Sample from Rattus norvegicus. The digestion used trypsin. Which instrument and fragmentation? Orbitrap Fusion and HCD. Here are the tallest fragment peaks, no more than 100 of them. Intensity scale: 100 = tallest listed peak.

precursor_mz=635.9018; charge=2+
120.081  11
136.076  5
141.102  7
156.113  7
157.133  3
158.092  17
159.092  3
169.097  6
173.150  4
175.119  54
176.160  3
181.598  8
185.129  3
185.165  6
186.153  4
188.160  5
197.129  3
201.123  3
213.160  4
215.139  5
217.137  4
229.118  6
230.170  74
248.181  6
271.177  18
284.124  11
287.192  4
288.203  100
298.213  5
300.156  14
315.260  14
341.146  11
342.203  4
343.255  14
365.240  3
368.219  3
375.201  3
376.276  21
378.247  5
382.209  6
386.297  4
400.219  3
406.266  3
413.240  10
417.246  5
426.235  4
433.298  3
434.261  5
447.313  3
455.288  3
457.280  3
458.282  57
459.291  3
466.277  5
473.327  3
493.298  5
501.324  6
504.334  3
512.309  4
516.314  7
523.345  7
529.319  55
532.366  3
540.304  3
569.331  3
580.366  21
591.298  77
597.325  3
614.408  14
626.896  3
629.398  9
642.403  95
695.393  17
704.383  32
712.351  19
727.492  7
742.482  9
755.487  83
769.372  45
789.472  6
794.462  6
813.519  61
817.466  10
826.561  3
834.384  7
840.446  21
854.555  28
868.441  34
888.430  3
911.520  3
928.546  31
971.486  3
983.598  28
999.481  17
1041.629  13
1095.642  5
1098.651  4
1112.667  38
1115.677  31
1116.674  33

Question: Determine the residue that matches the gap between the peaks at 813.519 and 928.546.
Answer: The observed gap, 115.027, agrees with the residue mass of aspartate (D), 115.027.

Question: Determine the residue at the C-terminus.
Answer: It is arginine (R).

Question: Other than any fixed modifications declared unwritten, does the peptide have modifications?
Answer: Yes, report a TMT 6/10/11-plex tag on the N-terminus.

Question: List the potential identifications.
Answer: [+229.1629]-LDAILVELR
Confidence: 99%

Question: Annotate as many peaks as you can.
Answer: internal AI-CO (157.13) | y1-NH3 (158.09) | y1 (175.12) | internal AI (185.13) | internal LV-CO (185.17) | internal VE-CO (201.12) | internal LV (213.16) | internal VE (229.12) | intact tag (230.17) | y2-NH3 (271.18) | y2 (288.20) | internal AIL (298.21) | internal DAI (300.16) | a1 (315.26) | internal LVE (342.20) | b1 (343.26) | y3-NH3 (400.22) | internal DAIL (413.24) | y3 (417.25) | internal ILVE (455.29) | b2 (458.28) | a3 (501.32) | y4 (516.31) | b3 (529.32) | a4 (614.41) | parent-H2O 2+ (626.90) | y5 (629.40) | b4 (642.40) | a5 (727.49) | y6 (742.48) | b5 (755.49) | y7 (813.52) | a6 (826.56) | b6 (854.56) | y8-NH3 (911.52) | y8 (928.55) | b7 (983.60)

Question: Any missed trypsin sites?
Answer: No missed cleavages.

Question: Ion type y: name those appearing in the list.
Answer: y1, y2, y3, y4, y5, y6, y7 and y8.